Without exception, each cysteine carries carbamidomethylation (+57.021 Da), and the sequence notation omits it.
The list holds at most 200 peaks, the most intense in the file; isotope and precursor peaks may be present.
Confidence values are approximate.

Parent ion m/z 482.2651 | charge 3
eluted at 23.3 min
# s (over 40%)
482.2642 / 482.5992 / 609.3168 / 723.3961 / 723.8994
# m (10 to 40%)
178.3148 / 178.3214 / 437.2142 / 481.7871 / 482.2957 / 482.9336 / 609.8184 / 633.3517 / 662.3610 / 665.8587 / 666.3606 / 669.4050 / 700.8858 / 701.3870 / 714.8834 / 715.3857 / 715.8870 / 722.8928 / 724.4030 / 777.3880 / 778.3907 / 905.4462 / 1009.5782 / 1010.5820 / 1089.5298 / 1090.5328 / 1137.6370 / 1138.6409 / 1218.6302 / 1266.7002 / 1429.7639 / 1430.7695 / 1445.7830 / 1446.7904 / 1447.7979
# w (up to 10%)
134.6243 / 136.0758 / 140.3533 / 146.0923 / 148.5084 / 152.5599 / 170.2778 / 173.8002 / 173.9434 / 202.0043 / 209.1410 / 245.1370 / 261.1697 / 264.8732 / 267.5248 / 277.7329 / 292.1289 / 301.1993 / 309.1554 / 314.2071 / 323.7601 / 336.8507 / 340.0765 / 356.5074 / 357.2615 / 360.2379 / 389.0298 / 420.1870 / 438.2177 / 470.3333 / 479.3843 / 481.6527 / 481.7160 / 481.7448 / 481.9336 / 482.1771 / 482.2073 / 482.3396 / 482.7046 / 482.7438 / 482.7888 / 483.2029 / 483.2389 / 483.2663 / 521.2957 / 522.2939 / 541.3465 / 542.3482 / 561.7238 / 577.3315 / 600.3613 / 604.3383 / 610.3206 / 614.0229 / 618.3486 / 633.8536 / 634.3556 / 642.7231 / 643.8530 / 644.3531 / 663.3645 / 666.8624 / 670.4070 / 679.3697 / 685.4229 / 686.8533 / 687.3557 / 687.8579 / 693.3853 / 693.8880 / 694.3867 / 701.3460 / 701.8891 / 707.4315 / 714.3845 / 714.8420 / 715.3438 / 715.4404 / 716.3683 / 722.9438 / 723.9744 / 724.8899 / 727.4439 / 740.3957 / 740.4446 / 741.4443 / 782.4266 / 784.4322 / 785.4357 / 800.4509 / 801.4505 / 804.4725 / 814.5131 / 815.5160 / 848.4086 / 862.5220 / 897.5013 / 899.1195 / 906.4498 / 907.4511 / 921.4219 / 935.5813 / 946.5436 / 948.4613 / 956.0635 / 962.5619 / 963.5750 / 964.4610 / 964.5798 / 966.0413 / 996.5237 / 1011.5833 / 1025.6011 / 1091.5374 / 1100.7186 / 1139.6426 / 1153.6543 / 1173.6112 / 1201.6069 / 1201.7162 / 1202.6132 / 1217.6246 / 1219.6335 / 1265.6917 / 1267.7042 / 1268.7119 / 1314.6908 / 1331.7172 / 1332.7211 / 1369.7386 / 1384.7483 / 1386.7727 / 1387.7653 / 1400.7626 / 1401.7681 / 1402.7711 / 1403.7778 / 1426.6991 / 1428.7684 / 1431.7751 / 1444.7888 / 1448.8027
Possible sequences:
1. YQQKPDQSPKLL | 99%
Modified residues: none; Elemental formula: C65H105N17O20; Monoisotopic mass: 1443.7722 Da; Precursor error: +0.9 ppm; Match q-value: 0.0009; Order not shown by the fragments: none
Marked peaks:
470.3333,y4
685.4229,y6
800.4509,y7
897.5013,y8
1025.6011,y9
1153.6543,y10
577.3315,y10^2
357.2615,z3
541.3465,z5
669.4050,z6
784.4322,z7
1009.5782,z9
1137.6370,z10
1265.6917,z11
633.3517,z11^2
292.1289,b2
420.1870,b3
309.1554,c2
437.2142,c3
662.3610,c5
777.3880,c6
905.4462,c7
1089.5298,c9
1217.6246,c10
609.3168,c10^2
665.8587,c11^2
785.4357,z7+H
1010.5820,z9+H
1138.6409,z10+H
1266.7002,z11+H
482.2642,parent^3
722.8928,parent^2
136.0758,imm. Y
438.2177,c3 iso1
482.5992,parent^3 iso1
542.3482,z5 iso1
609.8184,c10^2 iso1
610.3206,c10^2 iso2
633.8536,z11^2 iso1
634.3556,z11^2 iso2
663.3645,c5 iso1
666.3606,c11^2 iso1
666.8624,c11^2 iso2
670.4070,z6 iso1
778.3907,c6 iso1
801.4505,y7 iso1
906.4498,c7 iso1
907.4511,c7 iso2
1011.5833,z9+H iso1
1090.5328,c9 iso1
1091.5374,c9 iso2
1139.6426,z10+H iso1
1267.7042,z11+H iso1
1268.7119,z11+H iso2

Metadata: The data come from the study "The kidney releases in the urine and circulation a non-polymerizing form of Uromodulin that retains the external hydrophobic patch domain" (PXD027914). The sample comes from Homo sapiens. Sample conditions: method: Orbitrap Fusion Lumos, chymotrypsin digest, EThcD. The proteins underwent chymotrypsin digestion. The fragments were produced by EThcD.